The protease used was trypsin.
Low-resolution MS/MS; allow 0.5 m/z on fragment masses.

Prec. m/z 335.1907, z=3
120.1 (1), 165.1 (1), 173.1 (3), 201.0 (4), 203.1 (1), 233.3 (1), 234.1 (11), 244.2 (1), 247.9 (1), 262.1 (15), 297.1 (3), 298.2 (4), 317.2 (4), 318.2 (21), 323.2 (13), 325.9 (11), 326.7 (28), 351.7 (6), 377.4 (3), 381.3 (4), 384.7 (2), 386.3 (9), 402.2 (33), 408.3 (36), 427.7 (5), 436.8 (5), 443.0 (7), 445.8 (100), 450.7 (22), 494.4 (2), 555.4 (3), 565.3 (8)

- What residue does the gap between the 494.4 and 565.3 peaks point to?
  Observed difference: 70.9. Matching residue: alanine (A). Residue mass: 71.0.

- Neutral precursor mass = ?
  The neutral mass is 1002.550 Da, from (m/z − 1.00728) × 3.

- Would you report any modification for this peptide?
  No modifications to list.

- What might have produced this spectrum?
  LSTHAISFK
Confidence in the match: almost certain

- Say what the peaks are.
  120.1 = immonium F; 173.1 = a2; 201.0 = b2; 351.7 = y6++; 381.3 = y3; 402.2 = y7++; 445.8 = y8++; 494.4 = y4; 565.3 = y5